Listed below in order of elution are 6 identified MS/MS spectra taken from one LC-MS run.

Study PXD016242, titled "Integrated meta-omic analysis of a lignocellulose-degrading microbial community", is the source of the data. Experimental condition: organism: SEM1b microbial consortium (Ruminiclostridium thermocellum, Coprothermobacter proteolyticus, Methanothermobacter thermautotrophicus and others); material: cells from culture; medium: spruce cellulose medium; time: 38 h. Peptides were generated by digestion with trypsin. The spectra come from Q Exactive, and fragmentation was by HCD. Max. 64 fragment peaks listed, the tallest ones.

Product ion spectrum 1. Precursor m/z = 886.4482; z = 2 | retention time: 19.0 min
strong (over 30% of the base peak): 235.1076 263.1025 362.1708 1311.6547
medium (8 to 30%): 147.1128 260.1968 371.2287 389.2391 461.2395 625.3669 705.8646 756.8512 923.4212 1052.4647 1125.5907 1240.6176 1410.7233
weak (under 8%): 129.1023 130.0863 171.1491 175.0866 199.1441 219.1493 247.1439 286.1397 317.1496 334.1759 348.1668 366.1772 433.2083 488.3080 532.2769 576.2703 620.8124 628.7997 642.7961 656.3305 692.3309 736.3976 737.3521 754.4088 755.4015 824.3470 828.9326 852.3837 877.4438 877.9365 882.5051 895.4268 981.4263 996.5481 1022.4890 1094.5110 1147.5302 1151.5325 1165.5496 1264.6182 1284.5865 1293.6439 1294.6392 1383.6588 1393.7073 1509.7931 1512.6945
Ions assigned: 147.1128 y1 +K, 260.1968 y2 +I, 389.2391 y3 +E, 488.3080 y4 +V, 625.3669 y5 +H, 754.4088 y6 +E, 882.5051 y7 +K, 996.5481 y8 +N, 1125.5907 y9 +E, 1240.6176 y10 +D, 620.8124 y10²⁺, 1311.6547 y11 +A, 656.3305 y11²⁺, 1410.7233 y12 +V, 705.8646 y12²⁺, 1509.7931 y13 +V, 755.4015 y13²⁺, 828.9326 y14²⁺ +F, 263.1025 b2 +DF, 362.1708 b3 +V, 461.2395 b4 +V, 532.2769 b5 +A, 1147.5302 b10, 1284.5865 b11 +H, 642.7961 b11²⁺, 1383.6588 b12 +V, 692.3309 b12²⁺, 1512.6945 b13 +E, 756.8512 b13²⁺, 129.1023 y1-H2O, 130.0863 y1-NH3, 371.2287 y3-H2O, 736.3976 y6-H2O, 1293.6439 y11-H2O, 1294.6392 y11-NH3, 1393.7073 y12-NH3, 235.1076 a2, 334.1759 a3, 877.4438 p-H2O²⁺, 877.9365 p-NH3²⁺, 171.1491 internal VV-CO, 199.1441 internal VV, 219.1493 internal FV-CO, 247.1439 internal FV, 286.1397 internal VAD, 348.1668 internal EHV-H2O, 366.1772 internal EHV
First choice: DFVVADENKEHVEIK
Probability correct: 99%
Cleavages seen: 14 of 14; From protein: Phosphoglycerate kinase (pgk, B5Y8I0); Protein positions: 266-280

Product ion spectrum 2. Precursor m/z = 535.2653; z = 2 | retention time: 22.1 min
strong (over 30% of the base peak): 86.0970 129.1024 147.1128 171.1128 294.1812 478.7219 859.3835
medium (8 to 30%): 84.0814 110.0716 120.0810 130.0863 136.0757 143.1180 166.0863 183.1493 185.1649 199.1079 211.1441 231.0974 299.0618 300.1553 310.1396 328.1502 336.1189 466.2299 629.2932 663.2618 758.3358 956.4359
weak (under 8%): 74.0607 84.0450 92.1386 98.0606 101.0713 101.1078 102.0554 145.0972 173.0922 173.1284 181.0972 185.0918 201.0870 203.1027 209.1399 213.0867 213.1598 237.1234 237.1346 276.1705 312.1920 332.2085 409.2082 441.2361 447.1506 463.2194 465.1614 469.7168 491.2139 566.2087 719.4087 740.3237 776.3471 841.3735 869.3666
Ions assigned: 147.1128 y1 +K, 294.1812 y2 +F, 409.2082 y3 +D, 466.2299 y4 +G, 629.2932 y5 +Y, 758.3358 y6 +E, 859.3835 y7 +T, 956.4359 y8 +P, 478.7219 y8²⁺, 211.1441 b2 +LP, 312.1920 b3 +T, 441.2361 b4 +E, 776.3471 b7 +YGD, 129.1024 y1-H2O, 130.0863 y1-NH3, 276.1705 y2-H2O, 740.3237 y6-H2O, 841.3735 y7-H2O, 469.7168 y8-H2O²⁺, 183.1493 a2, 171.1128 internal PT-CO, 181.0972 internal PT-H2O, 199.1079 internal PT, 203.1027 internal TE-CO, 213.0867 internal TE-H2O, 231.0974 internal TE, 310.1396 internal PTE-H2O, 328.1502 internal PTE, 336.1189 internal YGD, 465.1614 internal EYGD, 491.2139 internal PTEY, 663.2618 internal PTEYGD, 74.0607 Imm-T, 84.0450 Imm-E-H2O, 84.0814 Imm-K-NH3, 86.0970 Imm-L/I, 101.1078 Imm-K, 102.0554 Imm-E, 120.0810 Imm-F, 136.0757 Imm-Y
First choice: LPTEYGDFK
Probability correct: 99%
Cleavages seen: 8 of 8; From protein: Riboflavin biosynthesis protein RibBA (ribBA, A3DBL8); Protein positions: 213-221

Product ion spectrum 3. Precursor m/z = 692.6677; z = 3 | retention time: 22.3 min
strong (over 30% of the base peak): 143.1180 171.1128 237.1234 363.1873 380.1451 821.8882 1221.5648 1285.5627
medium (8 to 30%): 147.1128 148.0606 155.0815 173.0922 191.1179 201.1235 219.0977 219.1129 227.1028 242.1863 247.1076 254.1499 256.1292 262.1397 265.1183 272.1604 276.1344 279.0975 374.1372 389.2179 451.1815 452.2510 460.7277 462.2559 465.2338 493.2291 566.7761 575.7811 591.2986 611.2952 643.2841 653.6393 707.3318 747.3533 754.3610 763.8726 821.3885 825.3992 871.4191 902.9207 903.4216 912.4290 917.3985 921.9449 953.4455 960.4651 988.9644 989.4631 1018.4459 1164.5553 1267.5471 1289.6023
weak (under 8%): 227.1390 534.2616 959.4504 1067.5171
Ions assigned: 147.1128 y1 +K, 262.1397 y2 +D, 363.1873 y3 +T, 462.2559 y4 +V, 591.2986 y5 +E, 754.3610 y6 +Y, 825.3992 y7 +A, 912.4290 y8 +S, 1285.5627 y11 +PEM[+15.9949], 643.2841 y11²⁺, 707.3318 y12²⁺ +K, 763.8726 y13²⁺ +L, 821.3885 y14²⁺ +D, 902.9207 y15²⁺ +Y, 953.4455 y16²⁺ +T, 988.9644 y17²⁺ +A, 171.1128 b2 +VA, 272.1604 b3 +T, 1164.5553 b10, 173.0922 y3-H2O²⁺, 1221.5648 y11-CH4SO, 1267.5471 y11-H2O, 254.1499 b3-H2O, 143.1180 a2, 201.1235 internal VT, 227.1028 internal PE, 237.1234 internal TY-CO, 242.1863 internal LK, 247.1076 internal TY-H2O, 265.1183 internal TY, 279.0975 internal YD, 374.1372 internal PEM[+15.9949], 380.1451 internal TYD, 451.1815 internal ATYD, 493.2291 internal TYDL, 821.8882 y14²⁺+i, 903.4216 y15²⁺+i, 989.4631 y17²⁺+i
First choice: VATYDLKPEM[+15.9949]SAYEVTDK
Probability correct: 99%
Cleavages seen: 15 of 17; From protein: 2,3-bisphosphoglycerate-independent phosphoglycerate mutase (gpmI, A3DBQ2); Protein positions: 364-381

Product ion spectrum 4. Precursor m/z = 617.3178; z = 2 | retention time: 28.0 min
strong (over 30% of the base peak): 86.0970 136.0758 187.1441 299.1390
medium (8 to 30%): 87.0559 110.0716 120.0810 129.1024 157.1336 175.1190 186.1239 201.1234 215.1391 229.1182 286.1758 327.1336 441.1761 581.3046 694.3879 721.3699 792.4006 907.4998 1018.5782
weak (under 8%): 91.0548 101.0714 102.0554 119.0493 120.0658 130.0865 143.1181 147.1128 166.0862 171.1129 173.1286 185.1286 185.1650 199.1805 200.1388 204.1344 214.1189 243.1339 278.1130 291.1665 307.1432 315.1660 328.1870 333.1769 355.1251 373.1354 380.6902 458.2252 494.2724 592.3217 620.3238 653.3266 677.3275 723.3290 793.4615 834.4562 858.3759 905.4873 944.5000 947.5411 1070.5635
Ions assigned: 175.1190 y1 +R, 494.2724 y4 +YGV, 581.3046 y5 +S, 694.3879 y6 +I, 793.4615 y7 +V, 907.4998 y8 +N, 1070.5635 y9 +Y, 327.1336 b2 +YY, 441.1761 b3 +N, 653.3266 b5 +VI, 723.3290 b6-NH3, 299.1390 a2, 173.1286 internal IS-CO, 186.1239 internal NV-CO, 201.1234 internal IS, 214.1189 internal NV, 278.1130 internal YN, 86.0970 Imm-L/I, 87.0559 Imm-N, 136.0758 Imm-Y
First choice: YYNVISYGVR
Probability correct: 99%
Cleavages seen: 7 of 9; From protein: Serine hydroxymethyltransferase (glyA, A3DEB1); Protein positions: 138-147

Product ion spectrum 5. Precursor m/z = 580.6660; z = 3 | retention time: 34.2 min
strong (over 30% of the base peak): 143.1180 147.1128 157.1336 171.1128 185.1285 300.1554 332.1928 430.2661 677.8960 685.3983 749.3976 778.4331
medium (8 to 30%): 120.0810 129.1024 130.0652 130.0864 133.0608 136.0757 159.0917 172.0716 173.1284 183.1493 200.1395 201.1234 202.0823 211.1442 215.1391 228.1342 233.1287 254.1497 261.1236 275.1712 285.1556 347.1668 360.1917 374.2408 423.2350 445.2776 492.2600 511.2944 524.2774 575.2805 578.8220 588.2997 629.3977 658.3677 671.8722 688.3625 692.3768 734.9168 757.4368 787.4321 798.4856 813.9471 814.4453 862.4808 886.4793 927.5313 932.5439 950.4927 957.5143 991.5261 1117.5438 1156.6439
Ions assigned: 147.1128 y1 +K, 430.2661 y4 +PSV, 932.5439 y8, 1156.6439 y10 +SH, 578.8220 y10²⁺, 671.8722 y12²⁺ +SV, 813.9471 y15²⁺ +GNI, 171.1128 b2 +IG, 285.1556 b3 +N, 129.1024 y1-H2O, 130.0864 y1-NH3, 143.1180 a2, 374.2408 internal IFL, 120.0810 Imm-F, 814.4453 y15²⁺+i
First choice: IGNISVSHEIFLPSVK
Probability correct: 95%
Cleavages seen: 8 of 15; From protein: YvlB/LiaX N-terminal domain-containing protein (Cthe_2130, A3DHA6); Protein positions: 228-243
Probably co-isolated: ALSNPERPFVAILGGAK (3+), giving 185.1285 b2, 275.1712 y3, 332.1928 y4, 445.2776 y5, 629.3977 y7

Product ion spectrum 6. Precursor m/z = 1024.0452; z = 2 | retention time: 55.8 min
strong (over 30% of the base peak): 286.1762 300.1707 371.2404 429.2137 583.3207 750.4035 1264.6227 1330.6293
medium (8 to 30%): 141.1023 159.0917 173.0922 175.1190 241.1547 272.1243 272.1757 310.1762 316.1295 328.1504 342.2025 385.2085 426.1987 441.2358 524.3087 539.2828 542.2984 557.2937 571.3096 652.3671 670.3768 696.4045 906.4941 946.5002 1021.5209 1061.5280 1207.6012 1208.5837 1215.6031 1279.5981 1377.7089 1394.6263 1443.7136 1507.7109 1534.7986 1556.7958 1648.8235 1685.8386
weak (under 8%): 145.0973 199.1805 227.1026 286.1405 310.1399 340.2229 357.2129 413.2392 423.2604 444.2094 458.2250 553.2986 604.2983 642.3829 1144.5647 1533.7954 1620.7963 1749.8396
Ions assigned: 310.1762 y2 +YK, 423.2604 y3 +L, 524.3087 y4 +T, 750.4035 y6 +PE, 906.4941 y8 +GV, 1021.5209 y9 +D, 1207.6012 y10 +W, 604.2983 y10²⁺, 1264.6227 y11 +G, 1377.7089 y12 +I, 1533.7954 y14 +GV, 1648.8235 y15 +D, 173.0922 b2 +TA, 286.1762 b3 +I, 571.3096 b6 +IDG, 670.3768 b7 +V, 553.2986 b6-H2O, 652.3671 b7-H2O, 145.0973 a2, 642.3829 a7, 272.1243 internal DGV, 286.1405 internal IDG, 310.1399 internal PET-H2O, 328.1504 internal PET, 342.2025 internal IID, 385.2085 internal IDGV, 413.2392 internal AIID, 441.2358 internal PETL, 159.0917 Imm-W, 1534.7986 y14+i
First choice: TAIIDGVIGWDGVPETLYK
Probability correct: 99%
Cleavages seen: 14 of 18; From protein: Anaerobic nitric oxide reductase flavorubredoxin NorV (norV, L7VTC7); Protein positions: 44-62
Probably co-isolated: IWELIDAM[+15.9949]DSYIPDPVR (2+), giving 175.1190 y1, 300.1707 b2, 371.2404 y3, 429.2137 b3, 542.2984 b4, 583.3207 y5, 696.4045 y6, 946.5002 y8, 1061.5280 y9, 1279.5981 y11, 1394.6263 y12, 1507.7109 y13, 1620.7963 y14, 1749.8396 y15